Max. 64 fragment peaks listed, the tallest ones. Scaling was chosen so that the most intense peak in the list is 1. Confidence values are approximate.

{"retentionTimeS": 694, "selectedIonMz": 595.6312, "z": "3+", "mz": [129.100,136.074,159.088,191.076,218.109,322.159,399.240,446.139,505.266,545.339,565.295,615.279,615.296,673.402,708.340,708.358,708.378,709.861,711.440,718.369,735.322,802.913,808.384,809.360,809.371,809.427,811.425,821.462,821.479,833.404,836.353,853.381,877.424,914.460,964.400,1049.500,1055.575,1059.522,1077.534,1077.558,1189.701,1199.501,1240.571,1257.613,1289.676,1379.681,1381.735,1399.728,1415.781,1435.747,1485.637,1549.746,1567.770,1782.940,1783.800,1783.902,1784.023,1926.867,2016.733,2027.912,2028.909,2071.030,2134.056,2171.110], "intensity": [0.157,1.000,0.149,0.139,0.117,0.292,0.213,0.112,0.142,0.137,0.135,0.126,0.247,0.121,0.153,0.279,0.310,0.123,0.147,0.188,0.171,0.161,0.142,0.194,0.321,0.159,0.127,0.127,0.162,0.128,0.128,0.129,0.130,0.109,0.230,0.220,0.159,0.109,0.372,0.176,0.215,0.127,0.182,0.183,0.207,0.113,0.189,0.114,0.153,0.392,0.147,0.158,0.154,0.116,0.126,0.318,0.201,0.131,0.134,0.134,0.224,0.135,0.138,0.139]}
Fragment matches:
- immonium Y, 136.074
- y2, 218.109
- a2, 322.159
- internal KAQA, 399.240
- y6, 708.358
- y12-NH3++, 709.861
- y12++, 718.369
- b5, 735.322
- y13-NH3++, 802.913
- a6, 808.384
- y13++, 811.425
- y7, 821.462
- b6, 836.353
- b7, 964.400
- b8-H2O, 1059.522
- b8, 1077.534
- b9, 1240.571
- y12, 1435.747
- b12-H2O, 1549.746
- b12, 1567.770
What it could be: {"YWDRNTQIYKAQAQ": "confident"}
PTMs: none
Theoretical neutral mass: 1783.8642 Da
Bond coverage: 8 of 13
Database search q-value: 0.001

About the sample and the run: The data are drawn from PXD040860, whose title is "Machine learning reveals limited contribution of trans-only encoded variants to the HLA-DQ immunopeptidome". Source organism: Homo sapiens. The sample: run type: fraction series; strain: IHW09013; material: HLA-homozygous B lymphoblastoid cells; medium: RPMI with 15% fetal bovine serum and sodium pyruvate; extract: HLA-DQ-bound peptides (SPVL3 antibody affinity eluate); fraction: RP-HPLC fraction 19. Peptides analyzed as is, no protease digest. Spectra from TripleTOF 5600.